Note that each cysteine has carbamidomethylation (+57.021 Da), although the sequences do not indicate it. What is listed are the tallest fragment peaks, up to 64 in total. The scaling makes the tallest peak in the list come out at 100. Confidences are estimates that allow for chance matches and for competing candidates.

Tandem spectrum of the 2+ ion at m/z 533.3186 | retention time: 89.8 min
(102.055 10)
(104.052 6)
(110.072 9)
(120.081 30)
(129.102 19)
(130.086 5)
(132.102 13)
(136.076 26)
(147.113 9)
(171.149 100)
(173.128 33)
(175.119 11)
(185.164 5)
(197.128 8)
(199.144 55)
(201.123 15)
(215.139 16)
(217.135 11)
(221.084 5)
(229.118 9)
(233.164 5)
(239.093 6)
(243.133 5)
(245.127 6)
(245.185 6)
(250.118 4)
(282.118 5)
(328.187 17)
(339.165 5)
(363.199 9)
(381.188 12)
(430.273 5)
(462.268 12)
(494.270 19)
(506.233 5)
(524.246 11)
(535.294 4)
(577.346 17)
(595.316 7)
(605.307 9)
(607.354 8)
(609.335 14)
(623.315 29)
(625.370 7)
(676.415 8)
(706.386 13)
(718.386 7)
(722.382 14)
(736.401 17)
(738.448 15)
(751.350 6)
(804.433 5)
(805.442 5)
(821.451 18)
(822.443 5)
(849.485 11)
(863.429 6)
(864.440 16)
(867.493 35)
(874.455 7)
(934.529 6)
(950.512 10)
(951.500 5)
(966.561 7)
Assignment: VVELGSHVII
How sure: secure
Share of listed intensity explained: 42%
Bond coverage: 7 of 9
Measured neutral mass: 1064.623 Da
Stretches of unproven order: G5-H7
Assignments: 132.102 (y1) | 245.185 (y2) | 625.370 (y6) | 738.448 (y7) | 867.493 (y8) | 966.561 (y9) | 199.144 (b2) | 328.187 (b3) | 722.382 (b7) | 821.451 (b8) | 934.529 (b9) | 607.354 (y6-H2O) | 849.485 (y8-H2O) | 171.149 (a2) | 282.118 (GSH internal) | 381.188 (GSHV internal) | 102.055 (Imm-E) | 110.072 (Imm-H)
Likely co-fragmented peptide: ELNYKPFPFVTSR [z=3] - 175.119 (y1) | 243.133 (b2) | 363.199 (y3) | 462.268 (y4) | 609.335 (y5) | 706.386 (y6) | 950.512 (y8)

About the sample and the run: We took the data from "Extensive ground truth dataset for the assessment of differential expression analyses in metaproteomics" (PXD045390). Proteolysis was carried out with trypsin. The measurements used Orbitrap Exploris 480 as the mass spectrometer and HCD for fragmentation.